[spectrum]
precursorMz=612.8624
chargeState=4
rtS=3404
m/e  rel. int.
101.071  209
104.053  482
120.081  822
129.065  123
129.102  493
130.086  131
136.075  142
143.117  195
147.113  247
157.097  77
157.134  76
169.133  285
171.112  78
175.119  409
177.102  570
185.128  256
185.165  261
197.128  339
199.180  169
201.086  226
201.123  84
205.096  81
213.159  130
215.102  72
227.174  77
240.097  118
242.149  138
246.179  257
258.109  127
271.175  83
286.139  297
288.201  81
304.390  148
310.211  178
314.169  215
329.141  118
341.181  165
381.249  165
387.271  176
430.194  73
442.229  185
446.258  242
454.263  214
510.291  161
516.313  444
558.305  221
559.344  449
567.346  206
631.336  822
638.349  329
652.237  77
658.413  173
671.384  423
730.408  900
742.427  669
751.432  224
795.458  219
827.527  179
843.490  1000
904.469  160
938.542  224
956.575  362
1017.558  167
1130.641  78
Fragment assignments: 175.119 (y1 +R), 288.201 (y2 +I), 387.271 (y3 +V), 516.313 (y4 +E), 631.336 (y5 +D), 730.408 (y6 +V), 843.490 (y7 +L), 956.575 (y8 +L), 558.305 (b5), 671.384 (b6 +L), 742.427 (b7 +A), 938.542 (b9 +PV), 271.175 (y2-NH3), 120.081 (b2-H2O++), 143.117 (int. LG-CO), 157.134 (int. LA-CO), 169.133 (int. PV-CO), 171.112 (int. LG), 185.128 (int. LA), 185.165 (int. VL-CO), 197.128 (int. PV), 199.180 (int. LL-CO), 201.086 (int. AE), 213.159 (int. VL), 215.102 (int. VD), 227.174 (int. LL), 240.097 (int. EQ-H2O), 242.149 (int. QL), 258.109 (int. EQ), 310.211 (int. PVL), 314.169 (int. LAE), 381.249 (int. LAPV), 442.229 (int. LAEQ), 510.291 (int. PVLAE), 638.349 (int. PVLAEQ), 101.071 (imm. Q), 104.053 (imm. M)
Interpretation: KQMLGLAPVLAEQLLLVDEVIR
Chance of being right: 0.99
Mods: none | Elemental formula: C111H194N28O31S | Theoretical neutral mass: 2447.4186 Da | Precursor mass error: +0.8 ppm | Matched intensity: 67% | Source protein: T-complex protein 1 subunit zeta (PCOR1329_LOCUS58610, A0ABN9VJF4) | Neutral mass: 2447.420 Da | Order not fixed by the main ion series: K1-G5, P8-V9, L10-L14

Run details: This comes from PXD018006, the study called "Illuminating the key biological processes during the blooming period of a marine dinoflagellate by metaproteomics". Source organism: Prorocentrum donghaiense. Recorded for this sample: material: cells (field phytoplankton); setting: coastal sea, dinoflagellate bloom area; extract: tryptic peptides, high-pH reversed-phase fraction. The enzyme used for digestion was trypsin. How were the spectra acquired? On Q Exactive HF, using HCD.